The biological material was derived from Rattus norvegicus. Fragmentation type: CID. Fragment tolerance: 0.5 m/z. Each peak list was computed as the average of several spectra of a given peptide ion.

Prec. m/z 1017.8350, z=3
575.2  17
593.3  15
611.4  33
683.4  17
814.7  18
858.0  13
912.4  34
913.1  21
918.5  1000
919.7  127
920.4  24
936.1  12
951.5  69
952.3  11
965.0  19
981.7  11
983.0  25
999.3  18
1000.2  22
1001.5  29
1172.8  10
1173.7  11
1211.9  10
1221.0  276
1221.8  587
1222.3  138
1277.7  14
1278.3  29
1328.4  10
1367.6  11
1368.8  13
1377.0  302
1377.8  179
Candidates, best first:
#1 EAVPTLPGSEEAGVSFDLPAQADTLHSANK	90%
Protein match: WASH complex subunit 2 (Washc2, Q80X08)
Location: 988-1017
Species: Rattus norvegicus
Order not shown by the fragments: E1-A2, P4-L6, P7-K30
Ions assigned: b6 611.4; y27³⁺ 918.5; y28³⁺ 951.5; y24²⁺ 1221.0; y27²⁺ 1377.0